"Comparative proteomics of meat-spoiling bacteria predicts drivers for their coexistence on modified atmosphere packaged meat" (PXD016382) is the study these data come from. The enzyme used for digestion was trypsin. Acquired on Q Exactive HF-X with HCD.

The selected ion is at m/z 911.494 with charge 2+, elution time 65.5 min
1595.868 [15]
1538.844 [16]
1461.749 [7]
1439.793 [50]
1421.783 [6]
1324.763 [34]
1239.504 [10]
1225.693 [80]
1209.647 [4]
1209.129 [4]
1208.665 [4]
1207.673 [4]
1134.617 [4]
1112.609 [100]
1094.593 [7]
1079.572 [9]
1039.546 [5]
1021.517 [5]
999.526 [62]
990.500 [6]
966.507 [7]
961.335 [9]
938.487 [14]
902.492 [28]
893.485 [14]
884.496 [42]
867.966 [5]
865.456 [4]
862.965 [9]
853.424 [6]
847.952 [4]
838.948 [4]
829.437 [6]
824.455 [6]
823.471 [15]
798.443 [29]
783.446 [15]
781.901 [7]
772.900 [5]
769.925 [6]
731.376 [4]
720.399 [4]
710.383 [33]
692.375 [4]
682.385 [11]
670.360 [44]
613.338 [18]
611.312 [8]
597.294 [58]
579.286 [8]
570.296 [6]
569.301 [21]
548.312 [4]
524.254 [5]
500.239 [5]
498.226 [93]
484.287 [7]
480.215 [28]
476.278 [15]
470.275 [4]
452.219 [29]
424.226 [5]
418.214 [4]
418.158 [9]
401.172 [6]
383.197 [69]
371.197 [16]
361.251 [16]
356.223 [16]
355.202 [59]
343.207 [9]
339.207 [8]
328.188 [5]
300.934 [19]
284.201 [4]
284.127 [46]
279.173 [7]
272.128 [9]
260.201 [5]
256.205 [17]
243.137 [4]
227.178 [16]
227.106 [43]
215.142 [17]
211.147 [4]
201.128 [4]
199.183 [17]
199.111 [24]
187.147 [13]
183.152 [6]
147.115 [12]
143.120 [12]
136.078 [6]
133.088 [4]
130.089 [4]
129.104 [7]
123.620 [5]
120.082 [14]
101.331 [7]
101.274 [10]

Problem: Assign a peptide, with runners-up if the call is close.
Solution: PEGVDVILDTIGHDTLK
Confidence in the match: 0.99

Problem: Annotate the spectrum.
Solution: 147.115 y_1; 260.201 y_2; 361.251 y_3; 476.278 y_4; 613.338 y_5; 670.360 y_6; 783.446 y_7; 884.496 y_8; 999.526 y_9; 1112.609 y_10; 1225.693 y_11; 1324.763 y_12; 1439.793 y_13; 720.399 y_13^2; 769.925 y_14^2; 1595.868 y_15; 798.443 y_15^2; 862.965 y_16^2; 227.106 b_2; 284.127 b_3; 383.197 b_4; 498.226 b_5; 597.294 b_6; 710.383 b_7; 823.471 b_8; 938.487 b_9; 1039.546 b_10; 1209.647 b_12; 1461.749 b_14; 731.376 b_14^2; 781.901 b_15^2; 129.104 y_1-18; 130.089 y_1-17; 1094.593 y_10-18; 1207.673 y_11-18; 1208.665 y_11-17; 1421.783 y_13-18; 480.215 b_5-18; 579.286 b_6-18; 692.375 b_7-18; 1134.617 b_11-18; 772.900 b_15-18^2; 829.437 b_16-18^2; 199.111 a_2; 355.202 a_4; 569.301 a_6; 682.385 a_7; 902.492 precursor-18^2; 187.147 internal TI-28; 199.183 internal IL-28; 215.142 internal TI; 227.178 internal IL; 272.128 internal GVD; 328.188 internal DVI; 371.197 internal GVDV; 401.172 internal EGVD

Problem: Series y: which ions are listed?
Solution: y1, y2, y3, y4, y5, y6, y7, y8, y9, y10, y11, y12, y13, y14, y15 and y16.

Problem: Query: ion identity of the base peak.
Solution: m/z 1112.609 = y_10; the last 10 residues (LDTIGHDTLK), charge 1+.

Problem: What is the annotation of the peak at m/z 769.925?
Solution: For m/z 769.925, the assignment is y_14^2: the last 14 residues (VDVILDTIGHDTLK), charge 2+.